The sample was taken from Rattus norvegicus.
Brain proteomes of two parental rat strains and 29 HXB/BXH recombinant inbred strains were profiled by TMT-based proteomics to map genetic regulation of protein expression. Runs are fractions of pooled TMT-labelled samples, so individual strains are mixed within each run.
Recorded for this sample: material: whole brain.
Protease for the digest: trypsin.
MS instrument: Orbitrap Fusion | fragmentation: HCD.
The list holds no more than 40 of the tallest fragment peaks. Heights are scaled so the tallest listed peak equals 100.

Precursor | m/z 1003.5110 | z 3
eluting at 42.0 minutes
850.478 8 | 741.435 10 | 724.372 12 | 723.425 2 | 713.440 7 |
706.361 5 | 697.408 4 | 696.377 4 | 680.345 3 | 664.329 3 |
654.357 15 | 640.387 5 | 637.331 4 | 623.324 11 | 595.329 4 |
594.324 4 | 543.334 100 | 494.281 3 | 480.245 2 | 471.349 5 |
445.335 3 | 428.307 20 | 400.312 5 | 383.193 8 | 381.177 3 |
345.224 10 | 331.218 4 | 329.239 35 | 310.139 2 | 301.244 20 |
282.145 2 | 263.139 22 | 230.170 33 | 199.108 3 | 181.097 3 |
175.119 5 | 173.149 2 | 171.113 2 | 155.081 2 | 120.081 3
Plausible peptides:
- [+229.1629]-TYETPPPSPGLDPTFSNQPVPPDAVR | probable
PTMs: a TMT 6/10/11-plex tag on the N-terminus
Molecular formula: C133[13C]4H207N32[15N]O43
Theoretical neutral mass: 3007.5130 Da
Error: -0.6 ppm
Explained intensity: 35%
Bonds covered: 8 of 25
Measured neutral mass: 3007.511 Da
Stretches of unproven order: P5-Q18, P19-V20, P21-D23, A24-V25
Peak annotations: 230.170 -> tag ion, 654.357 -> y6, 724.372 -> b4, 623.324 -> b3, 345.224 -> y3, 383.193 -> internal PGLD, 850.478 -> y8, 706.361 -> b4-H2O, 175.119 -> y1, 637.331 -> y6-NH3, 696.377 -> a4, 595.329 -> a3, 331.218 -> b1, 494.281 -> b2, 381.177 -> internal PPDA, 120.081 -> Imm-F, 480.245 -> internal PGLDP, 310.139 -> internal PPD, 282.145 -> internal PPS